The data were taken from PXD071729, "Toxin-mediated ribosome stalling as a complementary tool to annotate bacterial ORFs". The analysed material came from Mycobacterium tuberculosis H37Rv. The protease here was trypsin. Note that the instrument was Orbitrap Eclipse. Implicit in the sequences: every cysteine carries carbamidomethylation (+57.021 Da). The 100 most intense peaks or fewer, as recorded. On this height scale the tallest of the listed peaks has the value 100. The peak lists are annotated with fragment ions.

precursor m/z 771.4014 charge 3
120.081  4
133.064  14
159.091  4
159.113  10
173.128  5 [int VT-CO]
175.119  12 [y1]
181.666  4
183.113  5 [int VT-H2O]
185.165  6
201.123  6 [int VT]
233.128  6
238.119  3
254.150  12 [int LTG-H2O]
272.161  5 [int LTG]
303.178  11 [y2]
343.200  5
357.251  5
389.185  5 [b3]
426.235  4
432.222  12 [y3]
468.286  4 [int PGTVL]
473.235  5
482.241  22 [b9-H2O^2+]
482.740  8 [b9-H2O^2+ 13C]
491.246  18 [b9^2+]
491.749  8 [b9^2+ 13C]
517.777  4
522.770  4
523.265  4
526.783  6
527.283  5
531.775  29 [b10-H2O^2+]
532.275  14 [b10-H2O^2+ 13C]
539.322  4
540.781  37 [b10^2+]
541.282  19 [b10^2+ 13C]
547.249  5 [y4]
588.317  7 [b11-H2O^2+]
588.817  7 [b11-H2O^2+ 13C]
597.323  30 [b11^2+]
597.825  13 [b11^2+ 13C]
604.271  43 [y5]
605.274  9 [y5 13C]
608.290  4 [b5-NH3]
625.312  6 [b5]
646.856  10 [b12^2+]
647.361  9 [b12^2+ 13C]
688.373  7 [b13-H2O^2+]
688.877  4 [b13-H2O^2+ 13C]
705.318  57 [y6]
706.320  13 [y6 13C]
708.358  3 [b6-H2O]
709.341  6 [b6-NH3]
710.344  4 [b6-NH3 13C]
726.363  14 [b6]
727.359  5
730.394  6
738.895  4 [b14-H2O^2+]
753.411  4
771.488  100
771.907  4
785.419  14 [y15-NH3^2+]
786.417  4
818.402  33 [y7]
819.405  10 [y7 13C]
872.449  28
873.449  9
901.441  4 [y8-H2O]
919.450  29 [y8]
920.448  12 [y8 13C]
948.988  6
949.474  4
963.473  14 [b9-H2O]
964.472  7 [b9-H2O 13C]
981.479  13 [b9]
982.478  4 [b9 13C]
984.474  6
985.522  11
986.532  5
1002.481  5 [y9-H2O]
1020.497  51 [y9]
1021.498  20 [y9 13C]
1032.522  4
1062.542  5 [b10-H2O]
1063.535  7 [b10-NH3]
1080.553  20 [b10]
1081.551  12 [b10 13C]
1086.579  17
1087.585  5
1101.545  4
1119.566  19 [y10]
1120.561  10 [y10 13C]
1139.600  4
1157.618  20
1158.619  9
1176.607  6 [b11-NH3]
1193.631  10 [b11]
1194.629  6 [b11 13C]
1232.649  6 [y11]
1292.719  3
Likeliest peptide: QM[+15.9949]LHVTPGTVLVTTLTGDEQR, probability 0.99
Modified residues: oxidation on M2
Monoisotopic mass: 2311.1842 Da
Precursor error: -0.8 ppm
Share of listed intensity explained: 70%
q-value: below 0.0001
Protein: Phenolphthiocerol/phthiocerol polyketide synthase subunit C (ppsC, P96202)